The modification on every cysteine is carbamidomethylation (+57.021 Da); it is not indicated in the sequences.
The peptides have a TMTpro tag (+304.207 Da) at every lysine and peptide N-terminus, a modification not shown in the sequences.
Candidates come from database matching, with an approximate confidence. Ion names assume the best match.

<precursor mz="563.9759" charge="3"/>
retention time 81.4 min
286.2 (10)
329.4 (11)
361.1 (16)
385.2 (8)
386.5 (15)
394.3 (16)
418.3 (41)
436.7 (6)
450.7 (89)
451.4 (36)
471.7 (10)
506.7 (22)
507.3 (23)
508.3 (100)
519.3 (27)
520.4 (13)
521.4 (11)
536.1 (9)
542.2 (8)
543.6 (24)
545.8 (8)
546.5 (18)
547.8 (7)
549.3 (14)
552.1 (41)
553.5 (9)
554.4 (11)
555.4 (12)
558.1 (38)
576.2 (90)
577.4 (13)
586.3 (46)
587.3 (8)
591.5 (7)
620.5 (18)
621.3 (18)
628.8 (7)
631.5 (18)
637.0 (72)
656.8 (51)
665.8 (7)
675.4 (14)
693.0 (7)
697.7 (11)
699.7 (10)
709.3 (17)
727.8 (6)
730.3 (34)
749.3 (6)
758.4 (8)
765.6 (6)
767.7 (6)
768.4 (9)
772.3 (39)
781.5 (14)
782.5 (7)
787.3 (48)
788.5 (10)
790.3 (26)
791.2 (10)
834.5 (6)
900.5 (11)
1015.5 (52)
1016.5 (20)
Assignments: 361.1 (y3 +SVR), 418.3 (y4 +G), 519.3 (y5 +T), 576.2 (y6 +G), 675.4 (y7 +V), 790.3 (y8 +D), 631.5 (b2 +YY), 730.3 (b3 +V), 787.3 (b4 +G), 900.5 (b5 +I), 1015.5 (b6 +D), 508.3 (b6++), 586.3 (b8++ +VG), 637.0 (b9++ +T), 709.3 (b11++ +GS), 758.4 (b12++ +V), 749.3 (b12-H2O++), 577.4 (y6 isotope), 788.5 (b4 isotope), 791.2 (y8 isotope), 1016.5 (b6 isotope)
Interpretation: YYVGIDVGTGSVR [firm, 99%]
Theoretical neutral mass: 1688.9058 Da
Precursor mass error: +0.0 ppm
Explained intensity: 49%
Cleavages seen: 11 of 12
Protein match: FGGY carbohydrate kinase domain-containing protein (Fggy, A2AJL3)
Protein positions: 12-24
Taxon: Mus musculus
Measured neutral mass: 1688.906 Da
Order not shown by the fragments: Y1-Y2

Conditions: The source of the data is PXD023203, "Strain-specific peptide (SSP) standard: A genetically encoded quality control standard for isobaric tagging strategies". Organism of origin: Mus musculus. Experimental condition: material: liver; mixed channels: liver from 8 mouse strains (129S1/SvImJ, A/J, C57BL/6J, CAST/EiJ, NOD/ShiLtJ, NZO/HlLtJ, PWK/PhJ, WSB/EiJ). enzyme=trypsin. MS instrument: Orbitrap Eclipse | fragmentation: CID. Fragment tolerance: 0.5 m/z.